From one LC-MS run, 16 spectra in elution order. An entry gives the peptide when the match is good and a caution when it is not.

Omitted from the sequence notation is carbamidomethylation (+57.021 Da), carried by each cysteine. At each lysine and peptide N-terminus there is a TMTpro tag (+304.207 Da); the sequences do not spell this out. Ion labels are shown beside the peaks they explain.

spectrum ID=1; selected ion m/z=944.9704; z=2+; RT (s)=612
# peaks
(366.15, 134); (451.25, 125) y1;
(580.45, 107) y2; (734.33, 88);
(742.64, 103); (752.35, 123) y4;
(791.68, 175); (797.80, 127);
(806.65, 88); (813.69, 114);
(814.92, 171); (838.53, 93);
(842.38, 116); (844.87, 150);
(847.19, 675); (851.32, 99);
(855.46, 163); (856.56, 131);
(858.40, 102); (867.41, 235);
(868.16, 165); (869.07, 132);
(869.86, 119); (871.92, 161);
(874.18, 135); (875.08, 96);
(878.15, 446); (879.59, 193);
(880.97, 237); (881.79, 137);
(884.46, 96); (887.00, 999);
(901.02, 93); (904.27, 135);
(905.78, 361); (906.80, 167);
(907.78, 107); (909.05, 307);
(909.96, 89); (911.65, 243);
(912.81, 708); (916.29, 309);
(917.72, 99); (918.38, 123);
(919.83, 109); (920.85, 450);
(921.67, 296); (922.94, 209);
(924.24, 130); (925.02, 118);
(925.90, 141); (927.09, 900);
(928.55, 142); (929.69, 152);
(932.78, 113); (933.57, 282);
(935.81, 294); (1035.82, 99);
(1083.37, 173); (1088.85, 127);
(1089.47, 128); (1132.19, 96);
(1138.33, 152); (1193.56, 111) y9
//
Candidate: S(+79.97)SHSGPAEATEK
P(correct): 0.40
Other possibilities: SS(+79.97)HSGPAEATEK (prob. 0.40); SSHS(+79.97)GPAEATEK (prob. 0.10)

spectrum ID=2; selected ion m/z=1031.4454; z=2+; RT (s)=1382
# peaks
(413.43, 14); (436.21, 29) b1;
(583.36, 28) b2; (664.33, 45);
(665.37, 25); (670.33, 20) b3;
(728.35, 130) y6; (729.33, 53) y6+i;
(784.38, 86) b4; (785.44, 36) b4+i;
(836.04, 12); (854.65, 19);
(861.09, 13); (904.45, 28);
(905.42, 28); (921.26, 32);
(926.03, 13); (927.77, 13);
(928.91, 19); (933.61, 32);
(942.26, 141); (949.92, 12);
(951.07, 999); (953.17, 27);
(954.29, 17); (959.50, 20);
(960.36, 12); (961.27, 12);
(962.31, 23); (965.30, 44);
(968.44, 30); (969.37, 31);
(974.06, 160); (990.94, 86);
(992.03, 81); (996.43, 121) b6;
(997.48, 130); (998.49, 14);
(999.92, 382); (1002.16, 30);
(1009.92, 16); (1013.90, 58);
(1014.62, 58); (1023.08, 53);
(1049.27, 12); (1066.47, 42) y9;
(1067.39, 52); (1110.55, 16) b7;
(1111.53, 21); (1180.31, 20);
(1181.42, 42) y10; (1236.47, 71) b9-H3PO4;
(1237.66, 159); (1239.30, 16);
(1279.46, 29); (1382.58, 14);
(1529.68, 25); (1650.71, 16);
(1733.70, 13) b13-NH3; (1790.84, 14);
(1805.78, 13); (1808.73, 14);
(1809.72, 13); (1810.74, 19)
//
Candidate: MFSNPDNGS(+79.97)PAM(+15.99)THR
P(correct): 0.90
Other possibilities: none close
Calculated monoisotopic mass: 2060.8770 Da
Precursor mass error: -0.4 ppm

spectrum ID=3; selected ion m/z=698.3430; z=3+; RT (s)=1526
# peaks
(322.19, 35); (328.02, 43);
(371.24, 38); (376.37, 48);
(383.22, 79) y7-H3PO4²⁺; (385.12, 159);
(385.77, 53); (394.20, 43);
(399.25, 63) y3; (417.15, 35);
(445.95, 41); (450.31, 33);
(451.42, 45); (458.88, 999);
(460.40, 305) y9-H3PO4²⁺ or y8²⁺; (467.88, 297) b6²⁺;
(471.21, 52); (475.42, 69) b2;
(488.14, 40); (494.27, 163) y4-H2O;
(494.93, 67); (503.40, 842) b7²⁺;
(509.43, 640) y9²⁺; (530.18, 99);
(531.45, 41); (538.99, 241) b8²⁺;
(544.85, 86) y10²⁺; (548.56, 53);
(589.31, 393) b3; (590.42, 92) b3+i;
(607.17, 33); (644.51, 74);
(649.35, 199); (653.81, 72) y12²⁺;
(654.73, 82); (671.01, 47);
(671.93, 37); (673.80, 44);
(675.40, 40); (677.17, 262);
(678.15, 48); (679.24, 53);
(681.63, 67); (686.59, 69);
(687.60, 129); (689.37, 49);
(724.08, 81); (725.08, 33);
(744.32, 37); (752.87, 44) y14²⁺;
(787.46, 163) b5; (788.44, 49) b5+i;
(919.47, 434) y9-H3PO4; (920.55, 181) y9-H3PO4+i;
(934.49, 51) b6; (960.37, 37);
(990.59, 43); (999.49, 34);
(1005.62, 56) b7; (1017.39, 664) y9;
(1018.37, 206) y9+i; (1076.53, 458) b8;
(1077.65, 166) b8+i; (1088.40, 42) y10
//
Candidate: AVNPTM(+15.99)AAPGS(+79.97)PSLSHR
P(correct): 0.50
Other possibilities: AVNPTM(+15.99)AAPGSPS(+79.97)LSHR (prob. 0.25); AVNPTM(+15.99)AAPGSPSLS(+79.97)HR (prob. 0.20)

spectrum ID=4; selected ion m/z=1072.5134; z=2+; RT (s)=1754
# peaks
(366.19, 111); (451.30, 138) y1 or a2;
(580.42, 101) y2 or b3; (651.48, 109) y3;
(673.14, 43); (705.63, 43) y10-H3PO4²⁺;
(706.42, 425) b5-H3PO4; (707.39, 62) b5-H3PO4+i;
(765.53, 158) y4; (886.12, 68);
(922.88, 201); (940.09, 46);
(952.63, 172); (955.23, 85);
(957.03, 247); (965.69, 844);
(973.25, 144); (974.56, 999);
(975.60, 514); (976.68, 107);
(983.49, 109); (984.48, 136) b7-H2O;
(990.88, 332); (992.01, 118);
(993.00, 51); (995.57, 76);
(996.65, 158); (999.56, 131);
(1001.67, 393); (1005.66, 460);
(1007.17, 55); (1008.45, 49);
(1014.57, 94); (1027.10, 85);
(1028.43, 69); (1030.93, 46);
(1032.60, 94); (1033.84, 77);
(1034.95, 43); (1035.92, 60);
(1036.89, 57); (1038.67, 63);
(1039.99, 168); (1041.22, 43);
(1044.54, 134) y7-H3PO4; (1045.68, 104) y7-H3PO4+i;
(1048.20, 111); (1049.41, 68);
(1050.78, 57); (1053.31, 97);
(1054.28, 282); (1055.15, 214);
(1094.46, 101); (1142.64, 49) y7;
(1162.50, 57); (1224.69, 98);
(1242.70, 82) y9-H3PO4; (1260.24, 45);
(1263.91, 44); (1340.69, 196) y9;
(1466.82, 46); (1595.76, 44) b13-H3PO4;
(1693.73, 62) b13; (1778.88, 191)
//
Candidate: SSTGS(+79.97)PTS(+79.97)PINAEK
P(correct): 0.65
Other possibilities: SS(+79.97)TGSPTS(+79.97)PINAEK (prob. 0.10); S(+79.97)STGSPTS(+79.97)PINAEK (prob. 0.10); SST(+79.97)GSPTS(+79.97)PINAEK (prob. 0.05)

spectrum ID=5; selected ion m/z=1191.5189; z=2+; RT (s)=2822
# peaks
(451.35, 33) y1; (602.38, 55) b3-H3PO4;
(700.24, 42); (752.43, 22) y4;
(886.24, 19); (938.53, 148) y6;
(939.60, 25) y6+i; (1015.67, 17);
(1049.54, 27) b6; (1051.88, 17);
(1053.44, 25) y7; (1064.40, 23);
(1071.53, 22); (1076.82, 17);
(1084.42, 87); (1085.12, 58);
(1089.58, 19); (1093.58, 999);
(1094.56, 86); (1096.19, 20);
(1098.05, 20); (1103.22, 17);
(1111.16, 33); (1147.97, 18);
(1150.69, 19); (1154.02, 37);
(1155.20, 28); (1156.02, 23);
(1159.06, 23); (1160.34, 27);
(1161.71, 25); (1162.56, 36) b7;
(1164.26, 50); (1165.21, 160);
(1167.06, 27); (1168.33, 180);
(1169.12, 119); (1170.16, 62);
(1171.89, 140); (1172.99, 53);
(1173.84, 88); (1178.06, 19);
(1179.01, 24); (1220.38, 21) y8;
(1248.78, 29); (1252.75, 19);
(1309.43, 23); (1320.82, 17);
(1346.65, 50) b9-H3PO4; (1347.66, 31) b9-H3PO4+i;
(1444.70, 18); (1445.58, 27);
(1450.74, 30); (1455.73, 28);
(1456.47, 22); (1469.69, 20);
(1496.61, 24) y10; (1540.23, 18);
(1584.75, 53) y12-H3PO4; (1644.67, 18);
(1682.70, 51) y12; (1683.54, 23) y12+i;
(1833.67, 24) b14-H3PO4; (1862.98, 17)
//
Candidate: LS(+79.97)DGEYIS(+79.97)DGEEGDK
P(correct): 0.90
Other possibilities: none close
Calculated monoisotopic mass: 2381.0210 Da
Precursor mass error: +0.9 ppm

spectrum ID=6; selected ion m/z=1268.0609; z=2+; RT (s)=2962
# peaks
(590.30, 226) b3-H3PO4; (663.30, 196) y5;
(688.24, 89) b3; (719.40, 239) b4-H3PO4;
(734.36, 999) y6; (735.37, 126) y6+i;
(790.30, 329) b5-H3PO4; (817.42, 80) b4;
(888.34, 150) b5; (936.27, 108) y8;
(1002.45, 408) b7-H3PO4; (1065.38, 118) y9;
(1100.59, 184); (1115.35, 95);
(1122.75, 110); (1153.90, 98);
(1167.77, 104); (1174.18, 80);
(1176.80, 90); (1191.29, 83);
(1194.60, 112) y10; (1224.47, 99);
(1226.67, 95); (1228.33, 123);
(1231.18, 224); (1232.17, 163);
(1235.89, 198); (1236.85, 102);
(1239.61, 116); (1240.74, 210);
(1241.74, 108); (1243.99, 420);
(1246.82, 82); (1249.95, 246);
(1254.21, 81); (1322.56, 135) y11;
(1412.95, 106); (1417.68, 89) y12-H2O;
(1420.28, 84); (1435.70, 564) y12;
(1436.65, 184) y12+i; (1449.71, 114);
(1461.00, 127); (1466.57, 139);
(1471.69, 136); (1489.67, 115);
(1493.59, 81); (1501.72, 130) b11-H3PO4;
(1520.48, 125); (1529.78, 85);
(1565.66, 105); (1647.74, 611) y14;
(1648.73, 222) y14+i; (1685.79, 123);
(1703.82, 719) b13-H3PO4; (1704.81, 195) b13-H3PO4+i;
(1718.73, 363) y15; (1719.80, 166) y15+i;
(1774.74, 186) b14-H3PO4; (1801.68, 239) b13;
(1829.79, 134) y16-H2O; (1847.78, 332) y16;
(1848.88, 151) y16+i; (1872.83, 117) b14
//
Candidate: S(+79.97)TDEAPDLQEESDAPLYDR
P(correct): 0.75
Other possibilities: ST(+79.97)DEAPDLQEESDAPLYDR (prob. 0.20)

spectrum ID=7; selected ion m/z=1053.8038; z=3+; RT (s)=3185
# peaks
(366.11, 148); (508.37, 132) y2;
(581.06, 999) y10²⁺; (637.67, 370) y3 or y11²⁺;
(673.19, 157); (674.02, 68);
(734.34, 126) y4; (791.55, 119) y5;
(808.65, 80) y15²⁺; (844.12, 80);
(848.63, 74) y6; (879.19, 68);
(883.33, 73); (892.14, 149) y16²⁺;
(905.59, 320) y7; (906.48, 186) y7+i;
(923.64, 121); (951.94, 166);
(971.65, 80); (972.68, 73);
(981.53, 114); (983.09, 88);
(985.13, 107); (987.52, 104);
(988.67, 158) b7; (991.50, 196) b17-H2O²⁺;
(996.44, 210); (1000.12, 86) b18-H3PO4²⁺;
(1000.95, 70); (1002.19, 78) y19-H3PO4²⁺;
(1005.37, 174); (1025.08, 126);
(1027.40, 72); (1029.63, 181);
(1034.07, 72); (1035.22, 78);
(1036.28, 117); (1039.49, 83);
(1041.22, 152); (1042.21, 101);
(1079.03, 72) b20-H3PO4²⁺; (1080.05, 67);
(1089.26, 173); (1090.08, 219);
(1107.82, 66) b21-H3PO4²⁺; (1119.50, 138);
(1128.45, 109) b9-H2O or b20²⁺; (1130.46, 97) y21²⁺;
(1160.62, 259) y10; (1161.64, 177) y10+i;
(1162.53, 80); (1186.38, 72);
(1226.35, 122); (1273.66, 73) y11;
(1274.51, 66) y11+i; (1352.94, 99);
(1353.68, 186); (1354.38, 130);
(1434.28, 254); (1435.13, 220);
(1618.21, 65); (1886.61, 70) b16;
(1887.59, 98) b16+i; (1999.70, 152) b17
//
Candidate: TGS(+79.97)PSSSASACS(+79.97)PGGMLPSAGGGPEGK
P(correct): 0.50
Other possibilities: TGSPS(+79.97)SSASACS(+79.97)PGGMLPSAGGGPEGK (prob. 0.10); TGS(+79.97)PS(+79.97)SSASACSPGGMLPSAGGGPEGK (prob. 0.05); TGSPSS(+79.97)SASACS(+79.97)PGGMLPSAGGGPEGK (prob. 0.05)

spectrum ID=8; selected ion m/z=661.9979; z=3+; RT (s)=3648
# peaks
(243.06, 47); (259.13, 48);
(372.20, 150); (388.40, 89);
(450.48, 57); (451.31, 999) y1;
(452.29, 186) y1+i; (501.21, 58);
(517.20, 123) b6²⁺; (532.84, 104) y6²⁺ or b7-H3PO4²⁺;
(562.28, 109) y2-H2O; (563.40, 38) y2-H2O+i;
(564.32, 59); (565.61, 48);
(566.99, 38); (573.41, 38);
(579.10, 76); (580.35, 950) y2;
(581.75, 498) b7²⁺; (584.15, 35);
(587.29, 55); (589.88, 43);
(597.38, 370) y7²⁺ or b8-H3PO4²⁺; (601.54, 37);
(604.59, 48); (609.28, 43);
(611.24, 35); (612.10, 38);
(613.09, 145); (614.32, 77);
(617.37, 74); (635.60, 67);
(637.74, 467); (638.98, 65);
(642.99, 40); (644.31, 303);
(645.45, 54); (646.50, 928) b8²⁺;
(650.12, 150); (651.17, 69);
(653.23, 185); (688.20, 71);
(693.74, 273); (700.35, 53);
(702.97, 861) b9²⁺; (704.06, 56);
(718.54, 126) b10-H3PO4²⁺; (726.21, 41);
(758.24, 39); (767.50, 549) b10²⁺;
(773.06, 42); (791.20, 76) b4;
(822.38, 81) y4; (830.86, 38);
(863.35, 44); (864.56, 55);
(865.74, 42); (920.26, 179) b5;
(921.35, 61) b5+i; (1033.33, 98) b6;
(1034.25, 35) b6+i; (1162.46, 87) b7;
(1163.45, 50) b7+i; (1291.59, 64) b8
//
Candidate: S(+79.97)M(+15.99)TAELEELEK
P(correct): 0.60
Other possibilities: SM(+15.99)T(+79.97)AELEELEK (prob. 0.40)

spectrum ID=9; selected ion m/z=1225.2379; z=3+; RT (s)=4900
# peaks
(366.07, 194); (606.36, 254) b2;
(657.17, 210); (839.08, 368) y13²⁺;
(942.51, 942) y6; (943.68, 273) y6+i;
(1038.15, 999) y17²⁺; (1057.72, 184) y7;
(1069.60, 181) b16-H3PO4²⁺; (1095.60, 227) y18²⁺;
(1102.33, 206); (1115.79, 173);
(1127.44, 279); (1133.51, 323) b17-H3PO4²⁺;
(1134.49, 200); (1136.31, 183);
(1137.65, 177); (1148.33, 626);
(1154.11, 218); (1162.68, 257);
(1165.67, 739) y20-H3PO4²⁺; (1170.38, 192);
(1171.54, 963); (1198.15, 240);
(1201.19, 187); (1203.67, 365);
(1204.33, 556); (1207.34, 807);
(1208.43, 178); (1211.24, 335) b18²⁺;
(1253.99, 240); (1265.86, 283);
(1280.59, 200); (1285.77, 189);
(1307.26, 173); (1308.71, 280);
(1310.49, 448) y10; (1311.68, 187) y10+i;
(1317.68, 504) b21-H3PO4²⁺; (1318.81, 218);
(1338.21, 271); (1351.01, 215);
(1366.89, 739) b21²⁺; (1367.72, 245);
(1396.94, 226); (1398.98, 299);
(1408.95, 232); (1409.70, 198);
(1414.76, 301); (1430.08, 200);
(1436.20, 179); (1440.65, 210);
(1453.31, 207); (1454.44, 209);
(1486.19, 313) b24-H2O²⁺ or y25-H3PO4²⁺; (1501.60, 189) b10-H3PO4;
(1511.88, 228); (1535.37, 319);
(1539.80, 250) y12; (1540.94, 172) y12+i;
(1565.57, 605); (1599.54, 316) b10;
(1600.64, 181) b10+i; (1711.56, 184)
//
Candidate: WDSYENM(+15.99)S(+79.97)ADGEVLHTQGPVDGSLYAK
P(correct): 0.55
Other possibilities: WDS(+79.97)YENM(+15.99)SADGEVLHTQGPVDGSLYAK (prob. 0.30)

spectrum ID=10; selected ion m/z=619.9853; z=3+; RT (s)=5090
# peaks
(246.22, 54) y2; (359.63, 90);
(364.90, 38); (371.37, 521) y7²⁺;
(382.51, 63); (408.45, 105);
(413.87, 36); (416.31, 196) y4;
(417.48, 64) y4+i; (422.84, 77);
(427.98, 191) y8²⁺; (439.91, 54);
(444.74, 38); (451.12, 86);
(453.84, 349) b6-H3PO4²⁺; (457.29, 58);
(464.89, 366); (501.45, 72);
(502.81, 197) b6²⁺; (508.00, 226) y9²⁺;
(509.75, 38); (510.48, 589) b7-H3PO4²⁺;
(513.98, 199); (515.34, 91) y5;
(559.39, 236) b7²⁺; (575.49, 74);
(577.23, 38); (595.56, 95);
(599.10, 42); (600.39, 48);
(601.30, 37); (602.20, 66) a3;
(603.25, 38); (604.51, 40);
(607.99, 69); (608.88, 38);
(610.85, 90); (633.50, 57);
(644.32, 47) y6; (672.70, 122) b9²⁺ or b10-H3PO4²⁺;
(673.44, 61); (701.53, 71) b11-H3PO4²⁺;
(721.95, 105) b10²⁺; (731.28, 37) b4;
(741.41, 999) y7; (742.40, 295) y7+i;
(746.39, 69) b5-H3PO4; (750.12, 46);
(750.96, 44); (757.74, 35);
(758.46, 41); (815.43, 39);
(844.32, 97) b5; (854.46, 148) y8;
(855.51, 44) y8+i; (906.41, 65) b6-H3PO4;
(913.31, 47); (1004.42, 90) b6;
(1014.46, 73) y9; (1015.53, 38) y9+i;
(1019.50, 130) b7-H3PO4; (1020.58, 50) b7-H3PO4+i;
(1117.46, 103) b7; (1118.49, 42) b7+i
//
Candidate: SAS(+79.97)TLCLPEVGLAR
P(correct): 0.60
Other possibilities: S(+79.97)ASTLCLPEVGLAR (prob. 0.30); SAST(+79.97)LCLPEVGLAR (prob. 0.10)

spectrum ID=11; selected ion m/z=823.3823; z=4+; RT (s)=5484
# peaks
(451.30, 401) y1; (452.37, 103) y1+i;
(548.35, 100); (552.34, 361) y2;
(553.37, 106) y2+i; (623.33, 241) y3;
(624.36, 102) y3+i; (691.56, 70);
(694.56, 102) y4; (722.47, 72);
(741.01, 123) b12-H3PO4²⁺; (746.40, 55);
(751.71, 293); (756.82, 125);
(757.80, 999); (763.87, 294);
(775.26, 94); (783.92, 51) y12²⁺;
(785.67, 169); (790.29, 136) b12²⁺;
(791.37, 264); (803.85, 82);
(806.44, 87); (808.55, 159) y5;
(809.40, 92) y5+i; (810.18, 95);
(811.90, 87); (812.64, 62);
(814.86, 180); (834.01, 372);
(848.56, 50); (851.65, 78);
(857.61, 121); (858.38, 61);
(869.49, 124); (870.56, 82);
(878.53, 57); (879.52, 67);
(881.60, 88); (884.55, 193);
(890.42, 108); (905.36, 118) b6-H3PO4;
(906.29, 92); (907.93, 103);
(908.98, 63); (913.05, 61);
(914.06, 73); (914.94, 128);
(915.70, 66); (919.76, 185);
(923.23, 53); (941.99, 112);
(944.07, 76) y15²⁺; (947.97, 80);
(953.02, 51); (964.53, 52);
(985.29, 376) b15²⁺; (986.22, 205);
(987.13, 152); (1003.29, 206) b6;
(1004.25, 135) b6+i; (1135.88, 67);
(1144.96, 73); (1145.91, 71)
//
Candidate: MSDS(+79.97)PTPCSGSSFEDTEALVNAATK
P(correct): 0.60
Other possibilities: MS(+79.97)DSPTPCSGSSFEDTEALVNAATK (prob. 0.10); MSDSPT(+79.97)PCSGSSFEDTEALVNAATK (prob. 0.10)

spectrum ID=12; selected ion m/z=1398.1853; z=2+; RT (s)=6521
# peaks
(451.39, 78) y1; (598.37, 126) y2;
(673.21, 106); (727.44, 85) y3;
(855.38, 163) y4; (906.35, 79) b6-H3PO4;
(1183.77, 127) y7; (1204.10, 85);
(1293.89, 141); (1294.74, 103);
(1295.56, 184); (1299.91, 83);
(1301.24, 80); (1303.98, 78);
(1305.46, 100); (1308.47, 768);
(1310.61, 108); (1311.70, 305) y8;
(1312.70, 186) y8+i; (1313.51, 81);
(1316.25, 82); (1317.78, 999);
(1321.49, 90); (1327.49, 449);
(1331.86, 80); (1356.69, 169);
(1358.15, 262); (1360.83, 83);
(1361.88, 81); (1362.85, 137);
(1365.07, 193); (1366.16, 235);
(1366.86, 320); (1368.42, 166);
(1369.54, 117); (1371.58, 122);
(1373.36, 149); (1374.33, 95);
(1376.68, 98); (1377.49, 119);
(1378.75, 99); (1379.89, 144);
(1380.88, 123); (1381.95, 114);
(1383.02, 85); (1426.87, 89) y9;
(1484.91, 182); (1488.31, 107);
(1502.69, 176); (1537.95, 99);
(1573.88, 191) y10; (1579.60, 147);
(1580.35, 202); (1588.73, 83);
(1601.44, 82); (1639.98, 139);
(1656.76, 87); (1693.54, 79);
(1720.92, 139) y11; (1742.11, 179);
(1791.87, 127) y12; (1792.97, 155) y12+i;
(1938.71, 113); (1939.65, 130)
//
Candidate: ATS(+79.97)NVFAM(+15.99)FDQSQIQEFK
P(correct): 0.65
Other possibilities: AT(+79.97)SNVFAM(+15.99)FDQSQIQEFK (prob. 0.30)

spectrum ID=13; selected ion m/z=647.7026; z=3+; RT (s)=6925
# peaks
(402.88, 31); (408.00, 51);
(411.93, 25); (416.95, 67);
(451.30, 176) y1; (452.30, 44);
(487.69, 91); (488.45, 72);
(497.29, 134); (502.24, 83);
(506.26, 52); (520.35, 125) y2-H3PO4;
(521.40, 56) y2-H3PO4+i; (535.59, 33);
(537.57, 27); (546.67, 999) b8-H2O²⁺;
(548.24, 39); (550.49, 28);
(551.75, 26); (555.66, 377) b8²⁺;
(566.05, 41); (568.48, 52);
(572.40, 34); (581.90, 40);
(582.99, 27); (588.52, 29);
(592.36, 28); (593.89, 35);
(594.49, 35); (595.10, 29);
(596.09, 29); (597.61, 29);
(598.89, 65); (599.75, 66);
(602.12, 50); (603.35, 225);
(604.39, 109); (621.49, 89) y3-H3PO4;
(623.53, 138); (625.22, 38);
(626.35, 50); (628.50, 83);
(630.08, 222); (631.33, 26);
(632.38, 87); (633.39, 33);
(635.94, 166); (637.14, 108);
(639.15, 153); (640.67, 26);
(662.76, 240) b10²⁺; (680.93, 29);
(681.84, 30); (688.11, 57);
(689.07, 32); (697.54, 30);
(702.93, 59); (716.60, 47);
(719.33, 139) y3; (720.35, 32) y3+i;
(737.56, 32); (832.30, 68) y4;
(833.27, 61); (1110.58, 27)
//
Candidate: FLASVSTVLTS(+79.97)K
P(correct): 0.45
Other possibilities: FIASVSTVLTS(+79.97)K (prob. 0.45)

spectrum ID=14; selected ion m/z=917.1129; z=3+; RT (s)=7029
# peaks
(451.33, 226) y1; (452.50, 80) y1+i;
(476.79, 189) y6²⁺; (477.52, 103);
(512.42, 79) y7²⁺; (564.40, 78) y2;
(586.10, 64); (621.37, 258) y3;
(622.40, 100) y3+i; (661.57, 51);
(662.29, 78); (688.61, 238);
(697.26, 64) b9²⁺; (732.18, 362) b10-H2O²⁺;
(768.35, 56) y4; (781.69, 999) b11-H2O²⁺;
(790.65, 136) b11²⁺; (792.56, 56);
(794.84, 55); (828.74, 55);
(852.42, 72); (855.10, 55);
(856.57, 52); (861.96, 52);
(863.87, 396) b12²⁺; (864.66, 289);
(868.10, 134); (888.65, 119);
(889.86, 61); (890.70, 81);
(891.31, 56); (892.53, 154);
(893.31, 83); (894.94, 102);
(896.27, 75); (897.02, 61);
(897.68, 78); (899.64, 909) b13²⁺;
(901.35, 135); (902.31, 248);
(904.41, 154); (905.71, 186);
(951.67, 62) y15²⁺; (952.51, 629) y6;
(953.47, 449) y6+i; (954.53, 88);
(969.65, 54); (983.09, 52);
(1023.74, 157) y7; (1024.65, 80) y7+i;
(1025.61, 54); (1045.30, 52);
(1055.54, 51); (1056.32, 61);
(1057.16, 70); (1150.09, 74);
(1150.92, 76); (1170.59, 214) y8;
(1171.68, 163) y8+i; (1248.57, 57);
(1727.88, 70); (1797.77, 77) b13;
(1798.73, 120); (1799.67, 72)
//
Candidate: FDS(+79.97)NEEDTASVFAPSFGLK
P(correct): 0.50
Other possibilities: FDSNEEDT(+79.97)ASVFAPSFGLK (prob. 0.40); FDSNEEDTAS(+79.97)VFAPSFGLK (prob. 0.10)

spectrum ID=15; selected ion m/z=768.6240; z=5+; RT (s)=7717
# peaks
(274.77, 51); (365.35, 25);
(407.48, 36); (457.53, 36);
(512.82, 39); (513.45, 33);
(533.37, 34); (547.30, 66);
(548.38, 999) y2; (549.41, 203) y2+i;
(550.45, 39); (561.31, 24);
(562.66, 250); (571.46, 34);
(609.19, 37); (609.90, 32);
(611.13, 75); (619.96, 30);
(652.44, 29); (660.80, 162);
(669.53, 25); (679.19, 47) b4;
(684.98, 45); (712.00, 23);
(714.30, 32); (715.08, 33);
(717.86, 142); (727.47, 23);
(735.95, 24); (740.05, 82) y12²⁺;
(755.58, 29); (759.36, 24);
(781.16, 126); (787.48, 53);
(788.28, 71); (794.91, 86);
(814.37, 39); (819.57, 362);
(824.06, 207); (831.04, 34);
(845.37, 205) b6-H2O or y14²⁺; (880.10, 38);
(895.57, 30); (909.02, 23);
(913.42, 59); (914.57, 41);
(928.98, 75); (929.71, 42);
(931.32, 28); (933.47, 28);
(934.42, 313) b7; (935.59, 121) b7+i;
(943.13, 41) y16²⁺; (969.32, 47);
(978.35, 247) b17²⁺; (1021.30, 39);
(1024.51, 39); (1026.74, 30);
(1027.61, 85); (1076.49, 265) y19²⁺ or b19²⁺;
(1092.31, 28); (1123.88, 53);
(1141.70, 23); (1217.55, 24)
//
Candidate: SADTPSAPS(+79.97)PPPTPAPVPVPLPPSVPAPVSVPK
P(correct): 0.65
Other possibilities: SADTPSAPSPPPT(+79.97)PAPVPVPLPPSVPAPVSVPK (prob. 0.25)

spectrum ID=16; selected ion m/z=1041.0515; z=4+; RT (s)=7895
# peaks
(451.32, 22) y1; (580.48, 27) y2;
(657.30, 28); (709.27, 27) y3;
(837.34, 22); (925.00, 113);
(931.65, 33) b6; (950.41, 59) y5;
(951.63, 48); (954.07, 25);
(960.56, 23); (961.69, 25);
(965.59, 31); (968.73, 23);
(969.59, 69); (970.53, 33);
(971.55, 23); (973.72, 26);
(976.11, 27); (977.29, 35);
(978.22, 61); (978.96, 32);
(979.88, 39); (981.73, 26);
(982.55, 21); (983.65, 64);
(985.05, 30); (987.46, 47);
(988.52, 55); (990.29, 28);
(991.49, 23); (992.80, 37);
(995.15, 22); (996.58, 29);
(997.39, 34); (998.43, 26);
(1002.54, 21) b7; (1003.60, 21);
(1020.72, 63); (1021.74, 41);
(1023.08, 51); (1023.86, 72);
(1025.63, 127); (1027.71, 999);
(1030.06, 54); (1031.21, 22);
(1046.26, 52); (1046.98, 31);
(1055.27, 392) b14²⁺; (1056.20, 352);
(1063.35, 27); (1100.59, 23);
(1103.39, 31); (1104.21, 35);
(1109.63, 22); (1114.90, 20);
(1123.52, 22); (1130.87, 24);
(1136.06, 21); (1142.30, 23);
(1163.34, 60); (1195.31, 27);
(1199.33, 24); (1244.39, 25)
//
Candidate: GVPIIFADELDDSKPPPSSS(+79.97)M(+15.99)PLILQEEK
P(correct): 0.35
Other possibilities: GVPIIFADELDDSKPPPSS(+79.97)SM(+15.99)PLILQEEK (prob. 0.25); GVPIIFADELDDSKPPPS(+79.97)SSM(+15.99)PLILQEEK (prob. 0.20); GVPIIFADELDDS(+79.97)KPPPSSSM(+15.99)PLILQEEK (prob. 0.10)

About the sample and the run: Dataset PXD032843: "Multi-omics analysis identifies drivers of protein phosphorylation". The sample was obtained from Mus musculus. Conditions of this sample: strain: Collaborative Cross strains (mixed in multiplex); material: kidney; treatment: fasted 6 hours; extract: Fe-NTA phosphopeptide enrichment; multiplexed samples: male and female mice of 58 Collaborative Cross strains plus pooled reference. The digestion used trypsin. Ion dissociation was performed by CID. Fragment masses are of low resolution, good to about 0.5 m/z.